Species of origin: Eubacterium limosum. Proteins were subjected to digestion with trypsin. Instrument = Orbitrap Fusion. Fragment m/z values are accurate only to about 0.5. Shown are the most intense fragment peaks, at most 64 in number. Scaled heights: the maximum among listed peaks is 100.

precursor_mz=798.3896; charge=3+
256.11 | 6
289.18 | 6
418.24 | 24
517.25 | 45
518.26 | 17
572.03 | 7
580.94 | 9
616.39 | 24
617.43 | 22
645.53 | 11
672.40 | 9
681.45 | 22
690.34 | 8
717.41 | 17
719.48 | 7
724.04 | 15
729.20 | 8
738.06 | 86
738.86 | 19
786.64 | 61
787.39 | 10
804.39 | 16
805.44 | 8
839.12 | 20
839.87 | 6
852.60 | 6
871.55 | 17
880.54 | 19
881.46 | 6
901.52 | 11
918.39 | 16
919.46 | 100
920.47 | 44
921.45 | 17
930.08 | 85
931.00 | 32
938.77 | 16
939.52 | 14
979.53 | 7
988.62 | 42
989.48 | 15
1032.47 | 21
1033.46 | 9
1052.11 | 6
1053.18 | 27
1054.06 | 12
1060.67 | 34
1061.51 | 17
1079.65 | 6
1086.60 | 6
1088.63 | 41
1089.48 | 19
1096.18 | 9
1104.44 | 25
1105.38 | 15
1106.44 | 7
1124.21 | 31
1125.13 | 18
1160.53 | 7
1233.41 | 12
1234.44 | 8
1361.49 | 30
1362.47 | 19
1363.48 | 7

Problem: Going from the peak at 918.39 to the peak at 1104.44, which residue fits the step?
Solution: Measured gap 186.05 versus residue mass 186.08: a match to tryptophan (W).

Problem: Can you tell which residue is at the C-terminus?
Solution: That is lysine (K).

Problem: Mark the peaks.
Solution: 289.18 is y3 +AAK | 418.24 is y4 +E | 517.25 is y5 +V | 616.39 is y6 +V | 717.41 is y7 +T | 804.39 is y8 +S | 919.46 is y9 +D | 1032.47 is y10 +I | 1160.53 is y11 +Q | 580.94 is y11 2+ | 645.53 is y12 2+ +E | 852.60 is y15 2+ +DLW | 1060.67 is y19 2+ | 1096.18 is y20 2+ +A | 690.34 is b7 | 918.39 is b9 +DL | 1104.44 is b10 +W | 1233.41 is b11 +E | 1361.49 is b12 +Q | 681.45 is b12 2+ | 738.06 is b13 2+ +I | 839.12 is b15 2+ +DS | 988.62 is b18 2+ +TVV | 1053.18 is b19 2+ +E | 1088.63 is b20 2+ +A | 1124.21 is b21 2+ +A | 787.39 is y8-NH3 | 256.11 is b3-H2O | 880.54 is b16-H2O 2+ | 930.08 is b17-H2O 2+ | 979.53 is b18-H2O 2+ | 1079.65 is b20-H2O 2+ | 672.40 is b12-H2O 2+ or b7-H2O | 938.77 is b17 2+ or y17 2+ | 805.44 is y8 M+1 | 920.47 is y9 M+1 | 1033.46 is y10 M+1 | 1105.38 is b10 M+1 | 1234.44 is b11 M+1 | 1362.47 is b12 M+1

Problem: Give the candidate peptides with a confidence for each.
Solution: TTAPFGDDLWEQIDSTVVEAAK (near certain)

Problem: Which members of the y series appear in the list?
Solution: y3, y4, y5, y6, y7, y8, y9, y10, y11, y12, y15, y19 and y20.

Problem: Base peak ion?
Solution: The peak at m/z 919.46 comes from y9, that is, the last 9 residues (DSTVVEAAK), charge 1+.

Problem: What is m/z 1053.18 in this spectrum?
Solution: The ion at m/z 1053.18 is b19 2+, corresponding to the first 19 residues (TTAPFGDDLWEQIDSTVVE), charge 2+.

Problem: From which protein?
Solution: Type 1 encapsulin shell protein (B2M23_19830, A0AAC9W508), residues 7 to 28; it is shared, with other genes numbering 2.